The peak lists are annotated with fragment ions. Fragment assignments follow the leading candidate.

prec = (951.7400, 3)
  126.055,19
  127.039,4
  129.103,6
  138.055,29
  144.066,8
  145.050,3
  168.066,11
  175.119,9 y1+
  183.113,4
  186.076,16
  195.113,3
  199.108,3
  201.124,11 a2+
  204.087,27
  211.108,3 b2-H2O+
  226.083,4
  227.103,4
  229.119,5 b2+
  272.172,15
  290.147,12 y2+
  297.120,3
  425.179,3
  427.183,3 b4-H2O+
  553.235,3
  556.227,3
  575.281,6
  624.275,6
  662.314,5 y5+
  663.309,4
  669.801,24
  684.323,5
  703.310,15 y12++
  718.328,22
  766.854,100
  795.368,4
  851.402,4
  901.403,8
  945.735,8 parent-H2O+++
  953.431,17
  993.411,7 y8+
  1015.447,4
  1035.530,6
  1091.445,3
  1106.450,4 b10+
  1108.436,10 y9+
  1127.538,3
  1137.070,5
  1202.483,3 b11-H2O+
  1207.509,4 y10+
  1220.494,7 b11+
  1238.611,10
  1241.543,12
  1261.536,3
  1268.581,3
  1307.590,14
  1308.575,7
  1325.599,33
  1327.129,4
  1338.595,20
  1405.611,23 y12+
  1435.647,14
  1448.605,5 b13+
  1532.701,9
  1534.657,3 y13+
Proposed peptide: EVESSDKDSENVEPTVDSEDKEDDR 0.99
Modifications: none; Molecular formula: C112H177N31O56; Calculated mass: 2852.1955 Da; Precursor error: +0.9 ppm; Share of listed intensity explained: 21%; Backbone bonds with an ion: 11 of 24; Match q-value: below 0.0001; Protein: PWWP domain-containing protein (733136, A0A8R2GB75); Location: 631-655; Protein's organism: Bombyx mori; Neutral mass: 2852.198 Da

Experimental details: The sample material stems from Bombyx mori. Sample details: extract: HILIC glycopeptide enrichment, trypsin in-solution digest. Digestion: trypsin. Peptides were fragmented with HCD and the spectra were recorded on Q Exactive HF.